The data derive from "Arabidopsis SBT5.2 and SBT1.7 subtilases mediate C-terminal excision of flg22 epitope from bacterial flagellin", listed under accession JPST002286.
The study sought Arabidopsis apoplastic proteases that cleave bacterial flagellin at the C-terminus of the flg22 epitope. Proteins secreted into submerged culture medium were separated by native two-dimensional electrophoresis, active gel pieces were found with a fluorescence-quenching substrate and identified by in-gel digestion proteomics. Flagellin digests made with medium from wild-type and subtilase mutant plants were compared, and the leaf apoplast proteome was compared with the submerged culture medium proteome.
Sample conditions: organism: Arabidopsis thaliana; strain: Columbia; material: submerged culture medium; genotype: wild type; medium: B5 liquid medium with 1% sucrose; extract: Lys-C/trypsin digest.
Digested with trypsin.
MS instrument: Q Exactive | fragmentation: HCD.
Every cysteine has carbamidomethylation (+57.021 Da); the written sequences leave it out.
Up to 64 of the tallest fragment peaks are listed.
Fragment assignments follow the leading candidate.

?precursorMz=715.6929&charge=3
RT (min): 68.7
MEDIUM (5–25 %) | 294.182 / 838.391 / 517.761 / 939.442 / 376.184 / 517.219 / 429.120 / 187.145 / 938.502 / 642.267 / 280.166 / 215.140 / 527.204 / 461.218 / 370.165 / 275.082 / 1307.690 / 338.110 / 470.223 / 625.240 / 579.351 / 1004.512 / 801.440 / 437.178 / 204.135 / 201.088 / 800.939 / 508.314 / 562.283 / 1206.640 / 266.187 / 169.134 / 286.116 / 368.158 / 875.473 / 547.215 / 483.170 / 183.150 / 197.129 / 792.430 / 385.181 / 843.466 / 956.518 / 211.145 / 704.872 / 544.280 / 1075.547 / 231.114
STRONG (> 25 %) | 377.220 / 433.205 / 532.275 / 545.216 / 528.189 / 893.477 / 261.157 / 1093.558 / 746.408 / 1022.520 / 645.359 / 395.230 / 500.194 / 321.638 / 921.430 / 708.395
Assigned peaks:
ion	m/z
y(2) +GK	204.135
y(3) +G	261.157
y(4) +D	376.184
y(5) +G	433.205
y(6) +V	532.275
y(7) +L	645.359
y(8) +T	746.408
y(9) +F	893.477
y(10) +E	1022.520
y(11) +A	1093.558
y(12) +L	1206.640
y(13) +T	1307.690
y(16)^2 +PPV	800.939
b(2) +CN	275.082
b(6)	545.216
b(7) +P	642.267
b(9) +PV	838.391
b(10) +T	939.442
y(9)-H2O	875.473
y(10)-H2O	1004.512
y(11)-H2O	1075.547
y(16)-NH3^2	792.430
b(5)-NH3	429.120
b(6)-H2O	527.204
b(6)-NH3	528.189
b(7)-NH3	625.240
b(10)-H2O	921.430
a(6)	517.219
internal-VP-CO	169.134
internal-TL-CO	187.145
internal-VP	197.129
internal-AE	201.088
internal-TL	215.140
internal-NGGG	286.116
internal-VPP	294.182
internal-PPVT	395.230
internal-PPVTL	508.314
internal-PPVTLA	579.351
y(16)^2 13C	801.440
ID: CNGGGVPPVTLAEFTLVGDGGK
Posterior probability: 0.99
Chemical formula: C93H149N25O31S; Monoisotopic mass: 2144.0572 Da; Measured neutral mass: 2144.057 Da; Order taken from the database: C1-N2, G3-V6, P8-V9, G21-K22